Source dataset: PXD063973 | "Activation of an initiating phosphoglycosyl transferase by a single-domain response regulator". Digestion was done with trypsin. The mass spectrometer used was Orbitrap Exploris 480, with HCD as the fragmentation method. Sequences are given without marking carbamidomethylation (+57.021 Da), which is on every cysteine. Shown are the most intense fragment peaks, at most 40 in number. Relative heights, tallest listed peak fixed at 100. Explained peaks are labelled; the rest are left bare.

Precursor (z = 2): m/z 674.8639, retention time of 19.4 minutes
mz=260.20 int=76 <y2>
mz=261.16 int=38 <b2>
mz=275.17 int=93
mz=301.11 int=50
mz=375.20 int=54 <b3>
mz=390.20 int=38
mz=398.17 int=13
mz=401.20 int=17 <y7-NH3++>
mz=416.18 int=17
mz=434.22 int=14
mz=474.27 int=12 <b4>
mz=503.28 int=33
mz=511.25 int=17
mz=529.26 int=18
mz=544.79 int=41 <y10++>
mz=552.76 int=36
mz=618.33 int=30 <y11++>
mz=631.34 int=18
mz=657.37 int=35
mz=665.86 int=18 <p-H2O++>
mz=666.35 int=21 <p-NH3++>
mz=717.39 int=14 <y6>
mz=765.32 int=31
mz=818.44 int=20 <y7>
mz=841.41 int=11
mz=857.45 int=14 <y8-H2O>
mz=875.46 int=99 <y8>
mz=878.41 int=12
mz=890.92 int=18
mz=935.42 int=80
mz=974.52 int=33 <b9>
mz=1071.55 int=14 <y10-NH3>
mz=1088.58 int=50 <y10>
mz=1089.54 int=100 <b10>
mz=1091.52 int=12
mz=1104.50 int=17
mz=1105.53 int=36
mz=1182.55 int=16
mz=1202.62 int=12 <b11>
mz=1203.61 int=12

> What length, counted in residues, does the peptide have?
12 residues long.

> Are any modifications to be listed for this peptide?
No modifications to list.

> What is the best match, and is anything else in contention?
LFNVGTGREDLK [high]

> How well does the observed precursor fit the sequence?
Against the calculated m/z of 674.8646, the error is -1.0 ppm.

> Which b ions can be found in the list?
b2, b3, b4, b9, b10 and b11.

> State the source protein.
Tol-Pal system protein TolB (tolB, Q1D0D0), residues 120 to 131.

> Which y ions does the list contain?
y2, y6, y7, y8, y10 and y11.